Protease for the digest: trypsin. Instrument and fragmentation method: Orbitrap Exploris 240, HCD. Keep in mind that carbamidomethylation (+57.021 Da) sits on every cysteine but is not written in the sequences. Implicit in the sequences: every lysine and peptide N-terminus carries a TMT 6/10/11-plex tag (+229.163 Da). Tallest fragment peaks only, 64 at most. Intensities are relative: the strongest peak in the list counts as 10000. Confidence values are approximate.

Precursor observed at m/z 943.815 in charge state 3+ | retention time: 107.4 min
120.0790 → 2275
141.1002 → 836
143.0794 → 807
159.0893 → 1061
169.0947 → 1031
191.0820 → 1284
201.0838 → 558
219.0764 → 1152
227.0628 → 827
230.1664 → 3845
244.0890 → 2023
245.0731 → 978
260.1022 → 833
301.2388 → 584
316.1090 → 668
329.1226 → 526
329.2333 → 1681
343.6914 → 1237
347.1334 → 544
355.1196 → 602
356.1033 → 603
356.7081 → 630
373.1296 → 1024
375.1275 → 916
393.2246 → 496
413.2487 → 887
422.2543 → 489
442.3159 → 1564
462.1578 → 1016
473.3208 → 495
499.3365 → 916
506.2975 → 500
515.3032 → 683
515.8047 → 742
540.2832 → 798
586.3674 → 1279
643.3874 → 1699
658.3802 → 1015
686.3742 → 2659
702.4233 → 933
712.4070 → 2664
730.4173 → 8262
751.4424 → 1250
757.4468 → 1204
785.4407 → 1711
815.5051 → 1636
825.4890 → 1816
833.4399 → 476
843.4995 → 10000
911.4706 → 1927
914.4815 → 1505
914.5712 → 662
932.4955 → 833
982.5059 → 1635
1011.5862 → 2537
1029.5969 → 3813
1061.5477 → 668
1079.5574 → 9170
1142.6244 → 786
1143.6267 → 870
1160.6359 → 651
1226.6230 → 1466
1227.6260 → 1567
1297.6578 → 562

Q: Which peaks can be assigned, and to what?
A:
- immonium F, 120.0790
- int PA-CO, 141.1002
- int PA, 169.0947
- int SM-CO, 191.0820
- int EA, 201.0838
- int SM, 219.0764
- int DE-H2O, 227.0628
- tag ion, 230.1664
- int QD, 244.0890
- int DE, 245.0731
- int MQ, 260.1022
- a1, 301.2388
- int DEA, 316.1090
- int PAC, 329.1226
- b1, 329.2333
- int SMQ, 347.1334
- int QDE-H2O, 355.1196
- int QDE, 373.1296
- int MQD, 375.1275
- b2, 442.3159
- int SMQD, 462.1578
- b3, 499.3365
- y7(2+), 540.2832
- b4, 586.3674
- b5, 643.3874
- int PACK, 686.3742
- a6, 702.4233
- b6-H2O, 712.4070
- b6, 730.4173
- y4, 751.4424
- int PACKV, 785.4407
- a7, 815.5051
- b7-H2O, 825.4890
- b7, 843.4995
- y5, 911.4706
- int PACKVE, 914.4815
- y6, 982.5059
- b9-H2O, 1011.5862
- b9, 1029.5969
- y7-H2O, 1061.5477
- y7, 1079.5574
- b10-H2O, 1142.6244
- b10-H2O iso1, 1143.6267
- b10, 1160.6359
- y8, 1226.6230
- y8 iso1, 1227.6260
- y9, 1297.6578

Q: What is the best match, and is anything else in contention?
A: VLGSGSLVSMQDEAFPACKVEF (99%)

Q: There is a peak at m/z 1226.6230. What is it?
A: The signal at m/z 1226.6230 is annotated y8: the last 8 residues (FPACKVEF), charge 1+.